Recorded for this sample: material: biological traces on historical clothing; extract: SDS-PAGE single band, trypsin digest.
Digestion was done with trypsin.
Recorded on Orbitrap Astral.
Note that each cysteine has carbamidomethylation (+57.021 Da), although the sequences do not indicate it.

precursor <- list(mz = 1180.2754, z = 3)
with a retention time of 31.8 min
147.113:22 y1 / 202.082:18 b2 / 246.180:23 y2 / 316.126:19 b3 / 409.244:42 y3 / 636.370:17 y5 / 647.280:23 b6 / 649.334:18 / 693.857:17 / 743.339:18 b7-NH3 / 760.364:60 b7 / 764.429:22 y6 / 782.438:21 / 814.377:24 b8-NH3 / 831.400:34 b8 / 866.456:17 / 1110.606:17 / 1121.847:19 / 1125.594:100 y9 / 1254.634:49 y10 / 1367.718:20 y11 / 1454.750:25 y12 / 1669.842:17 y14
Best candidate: NSNIM[Oxidation]AIAPTATIANITGVSQSIEPTYQNLYVK, probability 90%
Modified residues: oxidation on M5
Formula: C155H252N40O52S
Calculated monoisotopic mass: 3537.8025 Da
Precursor error: +0.5 ppm
Intensity explained: 83%